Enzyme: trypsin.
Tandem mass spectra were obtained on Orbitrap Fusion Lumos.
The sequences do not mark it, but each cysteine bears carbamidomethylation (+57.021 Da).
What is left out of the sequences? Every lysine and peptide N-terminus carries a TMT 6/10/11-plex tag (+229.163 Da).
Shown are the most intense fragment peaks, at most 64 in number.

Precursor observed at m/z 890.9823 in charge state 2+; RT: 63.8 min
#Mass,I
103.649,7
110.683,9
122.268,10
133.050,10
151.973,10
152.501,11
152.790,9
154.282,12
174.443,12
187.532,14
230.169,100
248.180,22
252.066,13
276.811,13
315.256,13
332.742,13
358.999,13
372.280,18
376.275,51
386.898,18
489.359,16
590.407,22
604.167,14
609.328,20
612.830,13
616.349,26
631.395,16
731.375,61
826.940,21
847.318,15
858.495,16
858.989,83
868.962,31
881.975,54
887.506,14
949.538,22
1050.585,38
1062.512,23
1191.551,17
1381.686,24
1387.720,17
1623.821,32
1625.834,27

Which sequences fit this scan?
GLSEDTTEETLK [99%]

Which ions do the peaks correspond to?
230.169 intact tag; 372.280 a(2); 376.275 y(1); 489.359 y(2); 590.407 y(3); 616.349 b(4); 731.375 b(5); 881.975 precursor-H2O^2; 949.538 y(6); 1050.585 y(7); 1062.512 b(8); 1191.551 b(9); 1381.686 y(10)

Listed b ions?
b4, b5, b8 and b9.

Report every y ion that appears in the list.
y1, y2, y3, y6, y7 and y10.

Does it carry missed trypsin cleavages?
None.

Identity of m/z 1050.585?
The m/z 1050.585 peak is y(7), meaning the last 7 residues (TTEETLK), charge 1+.